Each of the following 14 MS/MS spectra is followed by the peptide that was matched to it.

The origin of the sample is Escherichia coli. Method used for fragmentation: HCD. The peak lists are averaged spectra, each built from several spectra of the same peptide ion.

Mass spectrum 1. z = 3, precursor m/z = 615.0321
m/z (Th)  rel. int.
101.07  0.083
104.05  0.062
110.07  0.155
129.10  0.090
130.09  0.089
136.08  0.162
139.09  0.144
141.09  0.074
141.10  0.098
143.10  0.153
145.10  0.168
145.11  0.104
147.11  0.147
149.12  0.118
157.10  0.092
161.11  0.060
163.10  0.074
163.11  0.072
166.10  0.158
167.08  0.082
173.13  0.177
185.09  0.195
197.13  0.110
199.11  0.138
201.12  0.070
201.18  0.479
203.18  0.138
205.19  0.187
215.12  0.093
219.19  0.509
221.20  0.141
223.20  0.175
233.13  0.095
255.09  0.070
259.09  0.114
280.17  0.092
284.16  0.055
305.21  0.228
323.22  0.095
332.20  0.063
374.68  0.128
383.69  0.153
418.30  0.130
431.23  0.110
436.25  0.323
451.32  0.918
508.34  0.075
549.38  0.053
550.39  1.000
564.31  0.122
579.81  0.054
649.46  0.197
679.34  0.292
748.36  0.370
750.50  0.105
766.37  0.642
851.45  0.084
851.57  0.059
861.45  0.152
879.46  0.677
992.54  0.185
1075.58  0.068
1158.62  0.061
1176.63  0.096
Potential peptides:
1) (+304.21)-MQDSILTTVVK(+304.21) (confident)
Intensity explained: 51%
Peak labels: 101.07 = Q immonium, 104.05 = M immonium, 173.13 = int(SI-28), 201.12 = int(SI), 305.21 = intact tag, 436.25 = b1, 451.32 = y1, 550.39 = y2, 564.31 = b2, 649.46 = y3, 679.34 = b3, 748.36 = b4-18, 750.50 = y4, 766.37 = b4, 851.45 = a5, 861.45 = b5-18, 879.46 = b5, 992.54 = b6, 1075.58 = b7-18, 1176.63 = b8-18

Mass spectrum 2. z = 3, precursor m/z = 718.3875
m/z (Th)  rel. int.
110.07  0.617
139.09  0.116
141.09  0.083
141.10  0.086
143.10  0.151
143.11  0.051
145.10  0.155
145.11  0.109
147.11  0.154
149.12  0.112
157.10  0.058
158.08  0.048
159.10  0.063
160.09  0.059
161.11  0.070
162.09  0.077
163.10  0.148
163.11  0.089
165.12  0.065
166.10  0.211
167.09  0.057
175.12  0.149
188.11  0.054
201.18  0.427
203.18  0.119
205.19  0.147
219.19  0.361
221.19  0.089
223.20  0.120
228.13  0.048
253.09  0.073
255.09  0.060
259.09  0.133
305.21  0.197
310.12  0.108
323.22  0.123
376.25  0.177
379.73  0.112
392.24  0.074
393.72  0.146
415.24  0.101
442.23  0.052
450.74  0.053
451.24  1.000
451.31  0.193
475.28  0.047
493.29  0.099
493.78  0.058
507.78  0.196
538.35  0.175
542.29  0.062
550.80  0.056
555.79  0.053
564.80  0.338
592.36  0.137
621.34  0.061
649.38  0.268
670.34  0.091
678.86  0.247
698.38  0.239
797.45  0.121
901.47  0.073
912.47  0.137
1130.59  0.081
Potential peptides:
1) (+304.21)-STVGHDLNLDVC(+57.02)SK(+304.21) (confident)
Intensity explained: 53%
Peak labels: 110.07 = H immonium, 157.10 = int(VG), 228.13 = int(LN), 253.09 = int(HD), 305.21 = intact tag, 310.12 = int(GHD), 392.24 = b1, 393.72 = b5^2+, 442.23 = b6-18^2+, 451.24 = b6^2+, 451.31 = y1, 475.28 = b2-18, 493.29 = b2, 507.78 = b7^2+, 538.35 = y2, 555.79 = b8-18^2+, 564.80 = b8^2+, 592.36 = b3, 621.34 = b9^2+, 649.38 = b4, 670.34 = b10-17^2+, 678.86 = b10^2+, 698.38 = y3, 797.45 = y4, 901.47 = b6, 912.47 = y5

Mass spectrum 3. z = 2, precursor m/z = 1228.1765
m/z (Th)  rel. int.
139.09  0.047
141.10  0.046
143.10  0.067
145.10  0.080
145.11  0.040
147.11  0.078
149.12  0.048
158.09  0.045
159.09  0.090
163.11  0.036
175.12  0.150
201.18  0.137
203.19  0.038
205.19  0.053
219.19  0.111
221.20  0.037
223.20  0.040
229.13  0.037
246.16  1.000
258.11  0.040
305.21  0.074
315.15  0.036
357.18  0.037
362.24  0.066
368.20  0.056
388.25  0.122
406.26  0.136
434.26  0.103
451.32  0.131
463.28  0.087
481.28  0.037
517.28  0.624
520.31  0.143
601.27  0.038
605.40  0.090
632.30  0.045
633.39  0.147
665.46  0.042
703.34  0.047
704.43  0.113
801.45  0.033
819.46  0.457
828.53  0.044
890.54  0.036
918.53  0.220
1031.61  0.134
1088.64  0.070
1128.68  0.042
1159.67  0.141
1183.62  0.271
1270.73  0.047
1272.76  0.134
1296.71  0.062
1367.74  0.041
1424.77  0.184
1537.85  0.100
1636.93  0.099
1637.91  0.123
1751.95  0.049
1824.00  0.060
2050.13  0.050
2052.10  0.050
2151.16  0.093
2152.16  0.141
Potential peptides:
1) (+304.21)-TGGLADVIGALPAAQIADGVDAR (confident)
Intensity explained: 72%
Peak labels: 158.09 = y1-17, 175.12 = y1, 229.13 = y2-17, 246.16 = y2, 305.21 = intact tag, 357.18 = int(GLAD), 368.20 = int(PAAQ), 406.26 = b1, 463.28 = b2, 481.28 = int(PAAQI), 517.28 = y5, 520.31 = b3, 605.40 = a4, 632.30 = y6, 633.39 = b4, 703.34 = y7, 704.43 = b5, 801.45 = b6-18, 819.46 = b6, 890.54 = a7, 918.53 = b7, 1031.61 = b8, 1088.64 = b9, 1159.67 = b10, 1183.62 = y12, 1272.76 = b11, 1296.71 = y13, 1367.74 = y14, 1424.77 = y15, 1537.85 = y16, 1636.93 = y17, 1637.91 = y17 isotope, 1751.95 = y18, 2050.13 = y22

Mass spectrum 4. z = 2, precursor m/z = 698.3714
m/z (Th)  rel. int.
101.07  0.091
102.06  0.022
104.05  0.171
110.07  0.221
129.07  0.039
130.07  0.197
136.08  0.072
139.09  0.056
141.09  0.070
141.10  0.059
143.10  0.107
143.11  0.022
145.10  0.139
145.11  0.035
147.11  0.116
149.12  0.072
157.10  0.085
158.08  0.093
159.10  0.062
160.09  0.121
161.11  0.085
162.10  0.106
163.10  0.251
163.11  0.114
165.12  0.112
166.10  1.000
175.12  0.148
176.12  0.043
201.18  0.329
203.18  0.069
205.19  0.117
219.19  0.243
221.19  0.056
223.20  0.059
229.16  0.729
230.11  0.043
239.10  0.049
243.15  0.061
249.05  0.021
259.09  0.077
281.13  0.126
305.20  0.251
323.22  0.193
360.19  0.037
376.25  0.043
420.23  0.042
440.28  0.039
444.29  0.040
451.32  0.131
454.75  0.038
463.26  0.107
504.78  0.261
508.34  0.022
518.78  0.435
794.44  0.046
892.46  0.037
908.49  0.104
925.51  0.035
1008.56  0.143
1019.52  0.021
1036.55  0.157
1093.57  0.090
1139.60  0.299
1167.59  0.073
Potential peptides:
1) (+304.21)-RGFEGGQMPL (fairly confident)
Intensity explained: 28%
Peak labels: 101.07 = Q immonium, 102.06 = E immonium, 104.05 = M immonium, 229.16 = y2, 360.19 = y3, 454.75 = b6^2+, 518.78 = b7^2+, 794.44 = b4, 908.49 = b6, 1008.56 = a7, 1019.52 = b7-17, 1036.55 = b7, 1139.60 = a8, 1167.59 = b8

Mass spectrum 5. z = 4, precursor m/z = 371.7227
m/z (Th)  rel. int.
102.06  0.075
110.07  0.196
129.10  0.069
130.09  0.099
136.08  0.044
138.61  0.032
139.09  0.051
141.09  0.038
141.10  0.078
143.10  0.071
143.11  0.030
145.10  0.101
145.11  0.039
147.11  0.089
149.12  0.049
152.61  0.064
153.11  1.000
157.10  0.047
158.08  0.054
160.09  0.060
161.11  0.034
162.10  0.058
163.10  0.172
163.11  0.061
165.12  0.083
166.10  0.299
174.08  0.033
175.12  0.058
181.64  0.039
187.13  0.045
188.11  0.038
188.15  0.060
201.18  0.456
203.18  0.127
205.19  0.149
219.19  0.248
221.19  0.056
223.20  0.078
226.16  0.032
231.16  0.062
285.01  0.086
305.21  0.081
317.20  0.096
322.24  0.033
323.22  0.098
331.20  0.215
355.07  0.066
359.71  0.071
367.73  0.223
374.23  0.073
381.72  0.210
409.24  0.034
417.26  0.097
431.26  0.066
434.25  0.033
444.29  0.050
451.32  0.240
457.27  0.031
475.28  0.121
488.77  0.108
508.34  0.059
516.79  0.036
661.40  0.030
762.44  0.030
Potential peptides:
1) (+304.21)-RAETVDGK(+304.21) (confident)
Intensity explained: 18%
Peak labels: 102.06 = E immonium, 226.16 = y1^2+, 231.16 = b1^2+, 305.21 = intact tag, 331.20 = b3^2+, 381.72 = b4^2+, 431.26 = b5^2+, 451.32 = y1, 488.77 = b6^2+, 508.34 = y2, 661.40 = b3, 762.44 = b4

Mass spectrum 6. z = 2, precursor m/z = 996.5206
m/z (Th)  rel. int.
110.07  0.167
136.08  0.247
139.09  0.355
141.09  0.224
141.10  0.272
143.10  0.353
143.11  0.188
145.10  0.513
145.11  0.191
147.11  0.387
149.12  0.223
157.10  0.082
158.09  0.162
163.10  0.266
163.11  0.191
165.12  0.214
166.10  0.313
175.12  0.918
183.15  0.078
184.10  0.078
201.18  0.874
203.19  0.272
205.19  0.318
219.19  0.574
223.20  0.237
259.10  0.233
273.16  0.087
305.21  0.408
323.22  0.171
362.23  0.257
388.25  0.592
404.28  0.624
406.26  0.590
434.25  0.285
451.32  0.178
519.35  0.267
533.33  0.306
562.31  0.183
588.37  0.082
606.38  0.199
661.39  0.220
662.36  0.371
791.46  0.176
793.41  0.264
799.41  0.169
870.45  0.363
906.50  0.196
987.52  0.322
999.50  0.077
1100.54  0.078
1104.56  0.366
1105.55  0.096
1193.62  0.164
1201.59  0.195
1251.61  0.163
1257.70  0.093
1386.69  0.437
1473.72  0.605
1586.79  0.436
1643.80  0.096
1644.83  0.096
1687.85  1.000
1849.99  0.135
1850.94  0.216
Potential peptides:
1) (+304.21)-TLSGQTTEAFYNSLR (confident)
Intensity explained: 29%
Peak labels: 136.08 = Y immonium, 158.09 = y1-17, 175.12 = y1, 305.21 = intact tag, 406.26 = b1, 519.35 = b2, 588.37 = b3-18, 606.38 = b3, 791.46 = b5, 799.41 = y6, 870.45 = y7, 987.52 = precursor-18^2+, 999.50 = y8, 1100.54 = y9, 1201.59 = y10, 1473.72 = y13, 1586.79 = y14

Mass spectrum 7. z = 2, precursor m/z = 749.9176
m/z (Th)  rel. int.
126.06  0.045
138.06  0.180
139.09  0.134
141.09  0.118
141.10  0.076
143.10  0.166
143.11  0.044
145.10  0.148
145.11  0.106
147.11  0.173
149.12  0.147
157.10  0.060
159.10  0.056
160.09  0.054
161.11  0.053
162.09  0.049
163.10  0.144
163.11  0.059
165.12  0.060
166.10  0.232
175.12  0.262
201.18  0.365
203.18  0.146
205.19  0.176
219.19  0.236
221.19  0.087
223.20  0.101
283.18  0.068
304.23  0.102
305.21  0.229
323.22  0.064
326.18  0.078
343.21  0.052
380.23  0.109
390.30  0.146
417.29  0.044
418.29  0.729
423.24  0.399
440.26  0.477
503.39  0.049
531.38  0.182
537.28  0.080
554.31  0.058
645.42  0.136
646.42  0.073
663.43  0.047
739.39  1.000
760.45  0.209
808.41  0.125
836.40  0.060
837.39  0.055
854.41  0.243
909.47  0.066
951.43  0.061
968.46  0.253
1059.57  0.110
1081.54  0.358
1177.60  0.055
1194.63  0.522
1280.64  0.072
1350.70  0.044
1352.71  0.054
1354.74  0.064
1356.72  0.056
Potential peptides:
1) (+304.21)-LLNN(+0.98)GQNPPAR (confident)
Intensity explained: 52%
Peak labels: 175.12 = y1, 305.21 = intact tag, 326.18 = y3-17, 343.21 = y3, 390.30 = a1, 418.29 = b1, 423.24 = y4-17, 440.26 = y4, 503.39 = a2, 531.38 = b2, 537.28 = y5-17, 554.31 = y5, 645.42 = b3, 646.42 = b3 isotope, 739.39 = y7, 760.45 = b4, 837.39 = y8-17, 854.41 = y8, 951.43 = y9-17, 968.46 = y9, 1059.57 = b7, 1081.54 = y10

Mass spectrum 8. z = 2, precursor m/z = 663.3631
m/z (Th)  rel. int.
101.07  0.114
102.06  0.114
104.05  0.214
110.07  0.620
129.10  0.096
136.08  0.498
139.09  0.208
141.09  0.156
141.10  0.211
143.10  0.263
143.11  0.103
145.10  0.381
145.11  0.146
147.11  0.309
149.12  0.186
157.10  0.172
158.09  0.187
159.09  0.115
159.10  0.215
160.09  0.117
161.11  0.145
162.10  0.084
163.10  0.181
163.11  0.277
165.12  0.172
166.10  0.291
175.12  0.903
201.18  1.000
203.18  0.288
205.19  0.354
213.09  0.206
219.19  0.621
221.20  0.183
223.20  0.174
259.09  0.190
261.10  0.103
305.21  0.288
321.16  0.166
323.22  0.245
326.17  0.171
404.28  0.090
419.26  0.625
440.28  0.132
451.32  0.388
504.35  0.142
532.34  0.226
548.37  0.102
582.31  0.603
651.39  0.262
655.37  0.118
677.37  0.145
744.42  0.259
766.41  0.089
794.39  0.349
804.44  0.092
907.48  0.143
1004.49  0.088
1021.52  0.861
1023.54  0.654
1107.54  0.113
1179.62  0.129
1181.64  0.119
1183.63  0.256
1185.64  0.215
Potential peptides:
1) (+304.21)-NLPDLMYR (confident)
Intensity explained: 29%
Peak labels: 104.05 = M immonium, 136.08 = Y immonium, 158.09 = y1-17, 175.12 = y1, 305.21 = intact tag, 321.16 = y2-17, 326.17 = int(LPD), 419.26 = b1, 504.35 = a2, 532.34 = b2, 582.31 = y4, 744.42 = b4, 794.39 = y6, 907.48 = y7

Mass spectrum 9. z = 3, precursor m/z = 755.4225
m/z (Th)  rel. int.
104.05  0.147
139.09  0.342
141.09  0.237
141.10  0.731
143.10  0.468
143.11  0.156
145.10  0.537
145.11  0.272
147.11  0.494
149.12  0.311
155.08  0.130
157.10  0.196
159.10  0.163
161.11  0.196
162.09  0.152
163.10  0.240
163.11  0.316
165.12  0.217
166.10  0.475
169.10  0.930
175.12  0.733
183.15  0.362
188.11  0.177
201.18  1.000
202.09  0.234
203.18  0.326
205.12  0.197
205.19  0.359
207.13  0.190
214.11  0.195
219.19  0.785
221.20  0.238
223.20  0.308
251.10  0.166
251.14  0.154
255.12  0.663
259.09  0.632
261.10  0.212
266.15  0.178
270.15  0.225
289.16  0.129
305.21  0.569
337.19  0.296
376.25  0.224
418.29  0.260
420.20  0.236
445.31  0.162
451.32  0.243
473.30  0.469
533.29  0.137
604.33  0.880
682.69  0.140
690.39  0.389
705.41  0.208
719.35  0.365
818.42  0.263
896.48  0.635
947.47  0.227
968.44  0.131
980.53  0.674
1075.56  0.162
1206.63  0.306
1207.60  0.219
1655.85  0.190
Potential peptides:
1) (+304.21)-PAPISDK(+304.21)EVDAIMNR (confident)
Intensity explained: 26%
Peak labels: 104.05 = M immonium, 175.12 = y1, 202.09 = y3-17^2+, 289.16 = y2, 305.21 = intact tag, 420.20 = y3, 445.31 = a2, 473.30 = b2, 533.29 = y4, 604.33 = y5, 690.39 = y9^2+, 719.35 = y6, 818.42 = y7, 896.48 = y13^2+, 947.47 = y8

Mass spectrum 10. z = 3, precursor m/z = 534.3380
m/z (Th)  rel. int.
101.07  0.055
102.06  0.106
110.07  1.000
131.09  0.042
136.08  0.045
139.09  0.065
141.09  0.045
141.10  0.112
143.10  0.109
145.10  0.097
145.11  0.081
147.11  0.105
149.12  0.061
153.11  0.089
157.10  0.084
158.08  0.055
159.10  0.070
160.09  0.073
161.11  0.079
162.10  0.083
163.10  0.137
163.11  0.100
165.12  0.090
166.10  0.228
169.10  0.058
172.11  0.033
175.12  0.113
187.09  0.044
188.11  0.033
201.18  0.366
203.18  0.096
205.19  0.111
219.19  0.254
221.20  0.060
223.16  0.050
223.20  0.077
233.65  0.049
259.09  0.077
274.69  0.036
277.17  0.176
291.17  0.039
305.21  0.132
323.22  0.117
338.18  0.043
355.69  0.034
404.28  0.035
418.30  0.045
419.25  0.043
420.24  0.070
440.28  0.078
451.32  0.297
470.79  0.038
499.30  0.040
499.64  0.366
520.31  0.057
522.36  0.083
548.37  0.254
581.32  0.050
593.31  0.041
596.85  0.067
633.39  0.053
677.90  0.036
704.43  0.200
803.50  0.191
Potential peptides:
1) (+304.21)-NTLAVHLPK(+304.21) (confident)
Intensity explained: 33%
Peak labels: 110.07 = H immonium, 274.69 = y2^2+, 305.21 = intact tag, 419.25 = b1, 451.32 = y1, 470.79 = b6^2+, 520.31 = b2, 548.37 = y2, 633.39 = b3, 704.43 = b4, 803.50 = b5

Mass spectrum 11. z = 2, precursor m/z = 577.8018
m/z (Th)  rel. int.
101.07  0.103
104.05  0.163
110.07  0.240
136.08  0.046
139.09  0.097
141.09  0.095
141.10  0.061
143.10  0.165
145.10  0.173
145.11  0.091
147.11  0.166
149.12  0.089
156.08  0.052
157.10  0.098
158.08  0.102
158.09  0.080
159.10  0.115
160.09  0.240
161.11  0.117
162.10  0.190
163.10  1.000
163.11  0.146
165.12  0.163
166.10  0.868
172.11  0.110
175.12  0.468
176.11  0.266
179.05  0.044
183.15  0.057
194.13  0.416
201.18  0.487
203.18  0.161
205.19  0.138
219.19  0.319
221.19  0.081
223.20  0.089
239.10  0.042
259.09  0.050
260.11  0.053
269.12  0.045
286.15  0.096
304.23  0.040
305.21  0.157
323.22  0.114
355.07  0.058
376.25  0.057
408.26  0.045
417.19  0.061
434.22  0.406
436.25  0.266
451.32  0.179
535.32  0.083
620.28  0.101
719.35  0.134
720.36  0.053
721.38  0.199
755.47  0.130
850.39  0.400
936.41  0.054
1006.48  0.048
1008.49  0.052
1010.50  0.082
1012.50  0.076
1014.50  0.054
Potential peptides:
1) (+304.21)-MVADMQR (confident)
Intensity explained: 23%
Peak labels: 101.07 = Q immonium, 104.05 = M immonium, 158.09 = y1-17, 175.12 = y1, 286.15 = y2-17, 305.21 = intact tag, 408.26 = a1, 417.19 = y3-17, 434.22 = y3, 436.25 = b1, 535.32 = b2, 620.28 = y5, 719.35 = y6, 720.36 = y6 isotope, 721.38 = b4

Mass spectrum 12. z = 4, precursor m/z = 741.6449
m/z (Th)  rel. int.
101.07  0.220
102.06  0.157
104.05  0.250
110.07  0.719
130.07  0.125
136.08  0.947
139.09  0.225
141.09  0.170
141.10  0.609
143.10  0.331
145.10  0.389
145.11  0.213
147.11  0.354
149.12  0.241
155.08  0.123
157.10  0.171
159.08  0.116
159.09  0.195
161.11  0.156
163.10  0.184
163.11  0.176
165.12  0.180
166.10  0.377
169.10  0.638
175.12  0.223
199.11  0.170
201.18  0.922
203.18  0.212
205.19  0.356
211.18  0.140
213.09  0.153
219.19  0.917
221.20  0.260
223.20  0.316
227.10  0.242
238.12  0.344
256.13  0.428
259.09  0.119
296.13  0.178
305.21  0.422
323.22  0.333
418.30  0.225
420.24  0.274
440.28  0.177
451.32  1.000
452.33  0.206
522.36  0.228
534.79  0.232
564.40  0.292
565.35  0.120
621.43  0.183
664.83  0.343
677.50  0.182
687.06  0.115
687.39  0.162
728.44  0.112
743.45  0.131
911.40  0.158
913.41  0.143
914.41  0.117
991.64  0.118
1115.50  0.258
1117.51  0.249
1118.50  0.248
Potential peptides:
1) (+304.21)-IVDGNHQMEPGMPESFNVLLK(+304.21) (fairly confident)
Intensity explained: 22%
Peak labels: 101.07 = Q immonium, 102.06 = E immonium, 104.05 = M immonium, 110.07 = H immonium, 305.21 = intact tag, 418.30 = b1, 451.32 = y1, 534.79 = b7^2+, 564.40 = y2, 664.83 = b9^2+, 677.50 = y3

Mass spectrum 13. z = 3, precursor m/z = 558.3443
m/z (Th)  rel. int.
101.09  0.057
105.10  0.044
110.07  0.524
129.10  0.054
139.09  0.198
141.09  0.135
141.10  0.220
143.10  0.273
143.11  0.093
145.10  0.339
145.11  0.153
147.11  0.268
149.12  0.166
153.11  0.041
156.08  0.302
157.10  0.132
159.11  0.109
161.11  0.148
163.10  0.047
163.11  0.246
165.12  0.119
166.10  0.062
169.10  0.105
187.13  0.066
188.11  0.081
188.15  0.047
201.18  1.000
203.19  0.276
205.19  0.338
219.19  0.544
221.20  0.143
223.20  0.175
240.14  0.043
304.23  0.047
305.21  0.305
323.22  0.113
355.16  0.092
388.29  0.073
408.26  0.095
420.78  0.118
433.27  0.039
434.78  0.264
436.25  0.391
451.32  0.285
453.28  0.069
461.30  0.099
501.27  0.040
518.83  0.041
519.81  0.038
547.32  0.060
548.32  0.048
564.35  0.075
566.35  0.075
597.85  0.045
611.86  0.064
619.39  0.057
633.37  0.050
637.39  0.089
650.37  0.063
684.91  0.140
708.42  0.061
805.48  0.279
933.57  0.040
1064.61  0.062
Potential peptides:
1) (+304.21)-MK(+304.21)PAADK(+304.21) (confident)
Intensity explained: 20%
Peak labels: 305.21 = intact tag, 408.26 = a1, 434.78 = b2^2+, 436.25 = b1, 451.32 = y1, 518.83 = b4^2+, 566.35 = y2, 611.86 = b6^2+, 619.39 = y6^2+, 637.39 = y3, 708.42 = y4, 805.48 = y5

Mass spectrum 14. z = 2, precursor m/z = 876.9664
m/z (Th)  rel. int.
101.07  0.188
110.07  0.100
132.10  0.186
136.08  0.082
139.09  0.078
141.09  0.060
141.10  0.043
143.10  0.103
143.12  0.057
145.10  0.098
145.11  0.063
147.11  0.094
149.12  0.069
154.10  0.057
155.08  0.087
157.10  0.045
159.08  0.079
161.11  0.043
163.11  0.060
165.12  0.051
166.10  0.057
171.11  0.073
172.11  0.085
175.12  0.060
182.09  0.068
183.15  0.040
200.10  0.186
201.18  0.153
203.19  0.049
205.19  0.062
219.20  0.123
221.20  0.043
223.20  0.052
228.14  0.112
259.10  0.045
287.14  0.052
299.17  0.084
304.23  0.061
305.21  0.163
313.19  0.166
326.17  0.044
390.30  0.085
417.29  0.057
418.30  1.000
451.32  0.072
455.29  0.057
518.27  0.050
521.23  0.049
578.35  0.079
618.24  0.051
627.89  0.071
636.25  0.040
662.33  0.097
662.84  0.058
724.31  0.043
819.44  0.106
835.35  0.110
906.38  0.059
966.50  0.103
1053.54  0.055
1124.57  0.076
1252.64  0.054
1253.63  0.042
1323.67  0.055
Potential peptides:
1) (+304.21)-LPSC(+57.02)GFSAQAVQAL (confident)
Intensity explained: 42%
Peak labels: 101.07 = Q immonium, 132.10 = y1, 287.14 = int(SAQ), 299.17 = int(QAV), 305.21 = intact tag, 313.19 = y3-18, 390.30 = a1, 418.30 = b1, 636.25 = int(PSC(+57.02)GFS), 819.44 = b5, 966.50 = b6, 1053.54 = b7, 1124.57 = b8, 1252.64 = b9, 1253.63 = b9 isotope, 1323.67 = b10